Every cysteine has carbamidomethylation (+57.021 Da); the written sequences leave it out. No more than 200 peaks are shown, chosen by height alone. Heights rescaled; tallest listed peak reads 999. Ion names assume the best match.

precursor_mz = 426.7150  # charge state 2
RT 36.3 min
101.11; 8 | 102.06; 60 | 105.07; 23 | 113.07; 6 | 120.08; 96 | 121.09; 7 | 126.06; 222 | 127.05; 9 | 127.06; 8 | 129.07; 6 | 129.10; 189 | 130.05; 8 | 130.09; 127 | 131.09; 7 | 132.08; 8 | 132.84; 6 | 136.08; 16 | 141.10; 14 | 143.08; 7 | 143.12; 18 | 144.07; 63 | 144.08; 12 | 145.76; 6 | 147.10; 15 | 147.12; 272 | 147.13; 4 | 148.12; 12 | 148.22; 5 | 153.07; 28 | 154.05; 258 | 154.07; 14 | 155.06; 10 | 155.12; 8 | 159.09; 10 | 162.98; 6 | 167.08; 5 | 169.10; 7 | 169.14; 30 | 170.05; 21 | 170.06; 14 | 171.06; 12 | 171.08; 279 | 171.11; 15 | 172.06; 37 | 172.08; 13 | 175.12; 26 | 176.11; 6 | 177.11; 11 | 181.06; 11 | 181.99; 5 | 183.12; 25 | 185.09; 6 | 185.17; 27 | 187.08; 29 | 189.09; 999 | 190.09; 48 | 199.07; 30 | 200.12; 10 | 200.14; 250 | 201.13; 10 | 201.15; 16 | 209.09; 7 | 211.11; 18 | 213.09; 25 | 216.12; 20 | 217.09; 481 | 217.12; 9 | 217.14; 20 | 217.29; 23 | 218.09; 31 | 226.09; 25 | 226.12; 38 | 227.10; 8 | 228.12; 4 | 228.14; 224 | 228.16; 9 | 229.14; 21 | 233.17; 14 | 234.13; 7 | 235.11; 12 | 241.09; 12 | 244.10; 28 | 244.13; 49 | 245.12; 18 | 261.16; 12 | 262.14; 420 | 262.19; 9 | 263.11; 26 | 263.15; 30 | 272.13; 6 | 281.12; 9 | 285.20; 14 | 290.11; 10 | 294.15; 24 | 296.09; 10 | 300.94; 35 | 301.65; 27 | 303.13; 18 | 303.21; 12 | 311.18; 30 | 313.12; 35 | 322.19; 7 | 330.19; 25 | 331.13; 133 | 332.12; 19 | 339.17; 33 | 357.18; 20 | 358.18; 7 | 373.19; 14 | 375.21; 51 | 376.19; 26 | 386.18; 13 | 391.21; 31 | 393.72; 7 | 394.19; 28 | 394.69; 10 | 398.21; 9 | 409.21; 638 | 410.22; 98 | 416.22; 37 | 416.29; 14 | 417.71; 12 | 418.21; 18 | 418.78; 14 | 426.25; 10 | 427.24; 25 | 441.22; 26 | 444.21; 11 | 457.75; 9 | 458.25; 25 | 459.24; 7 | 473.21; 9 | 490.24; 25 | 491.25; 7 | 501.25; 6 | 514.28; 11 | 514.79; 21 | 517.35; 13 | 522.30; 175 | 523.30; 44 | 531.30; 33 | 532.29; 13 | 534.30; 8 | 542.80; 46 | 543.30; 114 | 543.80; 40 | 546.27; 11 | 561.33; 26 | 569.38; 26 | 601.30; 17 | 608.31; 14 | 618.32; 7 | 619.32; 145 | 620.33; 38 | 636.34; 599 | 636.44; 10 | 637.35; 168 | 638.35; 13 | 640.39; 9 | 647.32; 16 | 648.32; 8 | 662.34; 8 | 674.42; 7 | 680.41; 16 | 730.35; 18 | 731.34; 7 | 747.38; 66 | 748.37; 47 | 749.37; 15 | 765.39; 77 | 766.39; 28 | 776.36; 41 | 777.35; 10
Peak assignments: 147.12 is y1 | 262.14 is y2 | 409.21 is y3 | 522.30 is y4 | 636.34 is y5 | 765.39 is y6 | 217.09 is b2 | 331.13 is b3 | 444.21 is b4 | 129.10 is y1-H2O | 130.09 is y1-NH3 | 244.13 is y2-H2O | 245.12 is y2-NH3 | 391.21 is y3-H2O | 619.32 is y5-NH3 | 747.38 is y6-H2O | 199.07 is b2-H2O | 313.12 is b3-H2O | 189.09 is a2 | 303.13 is a3 | 416.22 is a4 | 417.71 is precursor-H2O++ | 200.14 is internal-NI-CO | 226.09 is internal-EN-H2O | 228.14 is internal-NI | 233.17 is internal-IF-CO | 235.11 is internal-FD-CO | 244.10 is internal-EN | 261.16 is internal-IF | 263.11 is internal-FD | 339.17 is internal-ENI-H2O | 357.18 is internal-ENI | 375.21 is internal-NIF | 376.19 is internal-IFD | 490.24 is internal-NIFD | 101.11 is imm K | 102.06 is imm E | 120.08 is imm F | 121.09 is imm F M+1 | 131.09 is y1-NH3 M+1 | 148.12 is y1 M+1 | 190.09 is a2 M+1 | 201.15 is internal-NI-CO M+1 | 229.14 is internal-NI M+1 | 263.15 is y2 M+1 | 358.18 is internal-ENI M+1 | 410.22 is y3 M+1 | 523.30 is y4 M+1 | 620.33 is y5-NH3 M+1 | 637.35 is y5 M+1 | 638.35 is y5 M+2 | 766.39 is y6 M+1
Ranked matches:
1. SENIFDK (confident, 99%)
Formula: C37H57N9O14
Theoretical neutral mass: 851.4025 Da
Matched intensity: 69%
Bond coverage: 6 of 6
Protein match: Acyl carrier protein (acpA, A0A1D2KVW7)
Position in protein: 2-8
Taxon: Brochothrix thermosphacta
Observed mass: 851.415 Da

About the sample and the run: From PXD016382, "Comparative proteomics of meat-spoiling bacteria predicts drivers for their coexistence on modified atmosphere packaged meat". Cells lysed in 8 M urea by bead beating, reduced (DTT), alkylated (chloroacetamide), trypsin digested, desalted; nanoLC C18 50 min gradient on Q Exactive HF-X, DDA, HCD, positive mode, label-free quantification. Conditions of this sample: material: bacterial cells; medium: meat simulation medium; time: exponential growth phase. The peptides result from digestion with trypsin. The fragmentation method was HCD, and the measurements were made on Q Exactive HF-X.